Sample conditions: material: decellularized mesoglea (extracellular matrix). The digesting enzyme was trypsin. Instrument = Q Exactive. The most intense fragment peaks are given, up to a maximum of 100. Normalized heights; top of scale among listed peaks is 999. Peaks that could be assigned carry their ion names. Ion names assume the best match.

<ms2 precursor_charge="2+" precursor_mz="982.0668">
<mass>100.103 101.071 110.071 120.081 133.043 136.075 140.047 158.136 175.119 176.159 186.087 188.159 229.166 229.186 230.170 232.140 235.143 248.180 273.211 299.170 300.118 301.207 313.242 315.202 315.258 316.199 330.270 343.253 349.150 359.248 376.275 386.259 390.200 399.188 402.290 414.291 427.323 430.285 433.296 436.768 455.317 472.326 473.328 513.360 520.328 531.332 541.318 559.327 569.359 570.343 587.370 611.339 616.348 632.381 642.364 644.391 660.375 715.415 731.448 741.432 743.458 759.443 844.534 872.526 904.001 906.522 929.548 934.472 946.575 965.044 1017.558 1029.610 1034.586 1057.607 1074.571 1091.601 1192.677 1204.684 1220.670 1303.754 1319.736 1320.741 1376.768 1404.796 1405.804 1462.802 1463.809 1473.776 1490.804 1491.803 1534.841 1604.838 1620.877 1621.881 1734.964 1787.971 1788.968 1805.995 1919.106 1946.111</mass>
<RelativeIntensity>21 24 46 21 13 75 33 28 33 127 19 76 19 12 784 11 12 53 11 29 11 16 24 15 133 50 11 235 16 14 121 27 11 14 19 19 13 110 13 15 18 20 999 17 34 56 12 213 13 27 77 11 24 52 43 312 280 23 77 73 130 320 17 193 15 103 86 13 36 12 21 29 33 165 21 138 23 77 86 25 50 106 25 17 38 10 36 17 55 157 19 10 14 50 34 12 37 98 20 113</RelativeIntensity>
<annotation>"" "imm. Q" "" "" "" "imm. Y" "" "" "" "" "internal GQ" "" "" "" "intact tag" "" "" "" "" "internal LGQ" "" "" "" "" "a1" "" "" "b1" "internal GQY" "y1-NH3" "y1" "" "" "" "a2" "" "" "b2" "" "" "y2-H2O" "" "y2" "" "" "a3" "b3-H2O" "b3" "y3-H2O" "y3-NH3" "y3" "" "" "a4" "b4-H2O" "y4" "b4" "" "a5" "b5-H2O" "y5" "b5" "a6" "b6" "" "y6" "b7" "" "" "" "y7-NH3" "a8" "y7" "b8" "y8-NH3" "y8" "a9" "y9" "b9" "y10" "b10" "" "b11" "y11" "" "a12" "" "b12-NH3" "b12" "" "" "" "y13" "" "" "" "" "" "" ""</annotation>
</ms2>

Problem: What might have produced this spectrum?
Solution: (+229.16)-LSETVLGQYVGNPK(+229.16) (high)

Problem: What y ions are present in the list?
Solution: y1, y2, y3, y4, y5, y6, y7, y8, y9, y10, y11 and y13.

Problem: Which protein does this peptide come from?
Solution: Glucose-6-phosphate 1-dehydrogenase (NEMVEDRAFT_v1g246951, A7SRK6), residues 233 to 246.

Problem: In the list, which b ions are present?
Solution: b1, b2, b3, b4, b5, b6, b7, b8, b9, b10, b11 and b12.

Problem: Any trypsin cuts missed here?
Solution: No missed sites.